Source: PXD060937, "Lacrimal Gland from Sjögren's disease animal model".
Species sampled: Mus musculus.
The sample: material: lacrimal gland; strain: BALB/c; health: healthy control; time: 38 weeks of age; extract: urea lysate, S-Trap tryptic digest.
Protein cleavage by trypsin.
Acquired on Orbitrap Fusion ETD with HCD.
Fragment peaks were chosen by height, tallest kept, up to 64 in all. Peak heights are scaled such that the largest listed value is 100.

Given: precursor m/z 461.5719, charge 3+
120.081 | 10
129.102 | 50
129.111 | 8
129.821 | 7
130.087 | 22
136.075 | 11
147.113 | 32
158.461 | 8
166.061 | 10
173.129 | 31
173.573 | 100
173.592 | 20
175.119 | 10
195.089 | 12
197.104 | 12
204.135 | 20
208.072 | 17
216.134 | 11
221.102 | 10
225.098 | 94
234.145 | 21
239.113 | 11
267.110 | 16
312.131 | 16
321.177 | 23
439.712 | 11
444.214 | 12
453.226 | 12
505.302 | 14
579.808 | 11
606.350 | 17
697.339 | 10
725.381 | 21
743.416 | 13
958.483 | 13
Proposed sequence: SHSLSQHTAISSK
Chance of being right: 0.99
Lower-ranked matches: -
Mods: none
Calculated monoisotopic mass: 1381.6950 Da
Matched intensity: 56%
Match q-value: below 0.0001
Protein match: Nuclear pore complex protein Nup153 (Nup153, E9Q3G8)
Neutral mass: 1381.694 Da
Fragment matches: y1-H2O = 129.102; y1-NH3 = 130.087; y1 = 147.113; a2 = 197.104; y2-H2O = 216.134; internal-HT-H2O = 221.102; b2 = 225.098; y2 = 234.145; internal-HT = 239.113; b3 = 312.131; y3 = 321.177; b8 2+ = 439.712; y5 = 505.302; y11 2+ = 579.808; y6 = 606.350; y7-H2O = 725.381; y7 = 743.416; y9 = 958.483